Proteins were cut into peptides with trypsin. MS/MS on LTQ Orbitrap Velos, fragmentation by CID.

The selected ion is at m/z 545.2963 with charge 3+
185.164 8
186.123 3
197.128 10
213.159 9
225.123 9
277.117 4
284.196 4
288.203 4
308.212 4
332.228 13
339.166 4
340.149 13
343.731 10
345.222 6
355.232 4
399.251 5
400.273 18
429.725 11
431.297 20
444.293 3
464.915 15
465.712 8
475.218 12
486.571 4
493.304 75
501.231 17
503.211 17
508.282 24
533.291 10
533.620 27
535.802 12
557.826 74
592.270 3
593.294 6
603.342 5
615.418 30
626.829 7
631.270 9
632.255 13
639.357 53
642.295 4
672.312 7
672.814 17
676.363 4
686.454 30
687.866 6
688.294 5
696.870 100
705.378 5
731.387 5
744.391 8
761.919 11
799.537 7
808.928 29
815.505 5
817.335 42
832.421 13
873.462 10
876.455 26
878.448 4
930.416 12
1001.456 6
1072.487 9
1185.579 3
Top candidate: QLDYEGEIAAIVGKK (99%)
Molecular formula: C73H120N18O24; Calculated monoisotopic mass: 1632.8723 Da; Intensity explained: 67%; Bonds covered: 10 of 14; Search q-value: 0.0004; Observed mass: 1632.867 Da
Interpreted peaks: 185.16 -> internal IV-CO, 186.12 -> internal GK, 213.16 -> internal IV, 225.12 -> b2-NH3, 284.20 -> internal AIV, 308.21 -> y6(2+), 332.23 -> y3, 339.17 -> b3-H2O, 340.15 -> b3-NH3, 343.73 -> y7(2+), 355.23 -> internal AAIV, 400.27 -> y8(2+), 431.30 -> y4, 464.92 -> y13(3+), 493.30 -> y10(2+), 503.21 -> b4-NH3, 557.83 -> y11(2+), 615.42 -> y6, 631.27 -> b5-H2O, 632.26 -> b5-NH3, 639.36 -> y12(2+), 686.45 -> y7, 687.87 -> y13-H2O(2+), 688.29 -> b6-H2O, 696.87 -> y13(2+), 744.39 -> b14(2+), 799.54 -> y8, 817.34 -> b7-H2O, 930.42 -> b8-H2O, 1001.46 -> b9-H2O, 1072.49 -> b10-H2O, 1185.58 -> b11-H2O